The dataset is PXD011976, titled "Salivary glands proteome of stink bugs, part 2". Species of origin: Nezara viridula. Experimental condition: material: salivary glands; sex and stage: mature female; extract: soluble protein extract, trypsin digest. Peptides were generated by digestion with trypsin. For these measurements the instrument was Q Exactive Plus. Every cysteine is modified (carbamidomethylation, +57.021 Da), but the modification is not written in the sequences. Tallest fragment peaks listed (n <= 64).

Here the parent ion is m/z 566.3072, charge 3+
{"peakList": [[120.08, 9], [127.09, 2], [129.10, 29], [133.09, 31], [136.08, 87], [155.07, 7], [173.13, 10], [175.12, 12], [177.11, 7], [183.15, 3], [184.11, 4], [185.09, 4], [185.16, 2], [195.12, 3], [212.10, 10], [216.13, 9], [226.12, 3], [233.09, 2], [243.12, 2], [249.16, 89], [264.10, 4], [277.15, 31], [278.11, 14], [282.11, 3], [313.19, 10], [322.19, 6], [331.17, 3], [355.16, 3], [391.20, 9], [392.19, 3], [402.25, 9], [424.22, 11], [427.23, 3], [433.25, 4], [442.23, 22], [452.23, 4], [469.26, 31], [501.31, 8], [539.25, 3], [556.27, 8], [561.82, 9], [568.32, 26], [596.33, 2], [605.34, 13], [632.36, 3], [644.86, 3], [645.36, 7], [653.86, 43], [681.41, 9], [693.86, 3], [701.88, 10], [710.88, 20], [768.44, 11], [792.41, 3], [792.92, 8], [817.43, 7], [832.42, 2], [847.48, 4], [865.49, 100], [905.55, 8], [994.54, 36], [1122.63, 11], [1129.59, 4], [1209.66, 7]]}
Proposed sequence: LYNPSKEPSLVFFR - firm, 99%
Molecular formula: C81H121N19O21
Calculated mass: 1695.8984 Da
Precursor error: +0.8 ppm
Share of listed intensity explained: 78%
Bonds covered: 13 of 13
Source protein: Thioredoxin domain-containing protein (NEZAVI_LOCUS12523, A0A9P0HL61)
Location: 85-98
Neutral mass: 1695.900 Da
Order taken from the database: none
Assignments: immonium F = 120.08; immonium Y = 136.08; y1 = 175.12; internal NP-CO = 184.11; internal PS = 185.09; internal NP = 212.10; internal SK = 216.13; a2 = 249.16; b2 = 277.15; internal YN = 278.11; internal PSK = 313.19; y2 = 322.19; b3 = 391.20; internal NPSK = 427.23; y7²⁺ = 433.25; internal PSKE = 442.23; y3-NH3 = 452.23; y3 = 469.26; y9²⁺ = 561.82; y4 = 568.32; y10-H2O²⁺ = 596.33; y10²⁺ = 605.34; y11-H2O²⁺ = 644.86; y11²⁺ = 653.86; y5 = 681.41; y12-H2O²⁺ = 701.88; y12²⁺ = 710.88; y6 = 768.44; y13²⁺ = 792.41; b7 = 832.42; y7-H2O = 847.48; y7 = 865.49; y8 = 994.54; y9 = 1122.63; b10 = 1129.59; y10 = 1209.66